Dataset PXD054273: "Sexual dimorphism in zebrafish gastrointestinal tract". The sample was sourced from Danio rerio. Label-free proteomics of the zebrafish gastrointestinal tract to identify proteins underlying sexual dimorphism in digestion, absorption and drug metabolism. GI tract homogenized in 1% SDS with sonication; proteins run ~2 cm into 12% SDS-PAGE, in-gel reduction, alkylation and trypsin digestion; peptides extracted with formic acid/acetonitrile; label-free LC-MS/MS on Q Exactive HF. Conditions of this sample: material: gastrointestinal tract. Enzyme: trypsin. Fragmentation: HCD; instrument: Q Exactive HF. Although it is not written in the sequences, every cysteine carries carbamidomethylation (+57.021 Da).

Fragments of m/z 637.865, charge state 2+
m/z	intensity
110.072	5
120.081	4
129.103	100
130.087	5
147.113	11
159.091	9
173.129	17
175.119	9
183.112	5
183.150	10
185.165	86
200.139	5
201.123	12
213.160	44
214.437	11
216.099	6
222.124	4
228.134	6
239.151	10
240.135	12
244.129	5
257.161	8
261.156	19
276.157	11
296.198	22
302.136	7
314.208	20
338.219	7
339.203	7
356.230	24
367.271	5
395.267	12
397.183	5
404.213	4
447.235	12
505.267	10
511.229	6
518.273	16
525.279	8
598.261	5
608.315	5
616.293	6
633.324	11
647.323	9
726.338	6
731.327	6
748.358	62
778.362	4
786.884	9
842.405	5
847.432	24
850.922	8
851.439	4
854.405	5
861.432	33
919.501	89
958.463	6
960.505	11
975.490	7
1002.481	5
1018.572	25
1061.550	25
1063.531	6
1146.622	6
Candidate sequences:
1. KQVPTLTGQFR - very high
Modified residues: none; Elemental formula: C57H95N17O16; Bonds covered: 5 of 10; Protein: Unconventional myosin-VIIb isoform X1 (myo7ba, A0AB32TRG3); Organism: Danio rerio
Assignments: 120.08 is imm F | 175.12 is y1 | 239.15 is b2-H2O | 240.14 is b2-NH3 | 257.16 is b2 | 338.22 is b3-H2O | 339.20 is b3-NH3 | 356.23 is b3 | 608.32 is y5 | 919.50 is y8 | 1018.57 is y9 | 1146.62 is y10